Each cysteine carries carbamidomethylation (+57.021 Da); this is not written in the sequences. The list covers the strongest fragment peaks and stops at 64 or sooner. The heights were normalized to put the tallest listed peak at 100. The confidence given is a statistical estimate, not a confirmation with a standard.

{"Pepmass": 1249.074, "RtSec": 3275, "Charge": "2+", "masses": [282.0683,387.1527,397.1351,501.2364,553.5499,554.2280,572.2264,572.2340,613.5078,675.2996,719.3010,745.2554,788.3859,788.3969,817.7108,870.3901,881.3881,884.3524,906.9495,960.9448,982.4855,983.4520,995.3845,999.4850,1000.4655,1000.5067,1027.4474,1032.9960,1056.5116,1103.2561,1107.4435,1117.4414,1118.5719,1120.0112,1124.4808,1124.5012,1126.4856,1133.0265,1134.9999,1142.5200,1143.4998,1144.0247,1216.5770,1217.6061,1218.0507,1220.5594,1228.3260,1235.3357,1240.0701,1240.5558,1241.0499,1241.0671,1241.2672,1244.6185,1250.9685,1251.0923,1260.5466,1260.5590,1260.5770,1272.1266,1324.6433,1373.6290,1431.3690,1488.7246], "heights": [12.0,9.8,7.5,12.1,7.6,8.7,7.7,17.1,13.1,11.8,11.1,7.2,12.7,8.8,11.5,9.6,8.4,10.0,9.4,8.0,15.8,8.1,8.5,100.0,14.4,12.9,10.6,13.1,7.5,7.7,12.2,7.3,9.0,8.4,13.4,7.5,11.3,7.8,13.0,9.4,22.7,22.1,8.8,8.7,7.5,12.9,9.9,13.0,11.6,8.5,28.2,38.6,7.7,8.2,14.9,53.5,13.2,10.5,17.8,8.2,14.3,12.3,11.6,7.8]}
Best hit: EQ[+0.9840]QNAFYEILNM[+15.9949]PNLNEEQR, low, 60%; EQQ[+0.9840]NAFYEILNM[+15.9949]PNLNEEQR, very low, 15%; EQQN[+0.9840]AFYEILNM[+15.9949]PNLNEEQR, very low, 5%; anything else, very low, 20%
The peaks do not settle the modification site.
Peak identities (top candidate): y5 at 675.30, y6 at 788.39, y8 at 999.49, y10 at 1260.56, y11 at 1373.63, y18++ at 1120.01, b3 at 387.15, b5 at 572.23, b6 at 719.30, b9 at 1124.48, b5-H2O at 554.23, b9-NH3 at 1107.44, b10-NH3 at 1220.56, precursor-H2O++ at 1240.07, precursor-NH3++ at 1240.56

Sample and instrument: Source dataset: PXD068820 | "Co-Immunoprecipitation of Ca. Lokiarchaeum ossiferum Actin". Sample species: Candidatus Lokiarchaeum ossiferum. Recorded for this sample: material: formaldehyde-crosslinked cell lysate; treatment: anti-Lokiactin antibody pull-down; extract: immunoprecipitation, on-bead digest. Peptides were produced with trypsin as the protease. Spectrometer: timsTOF HT.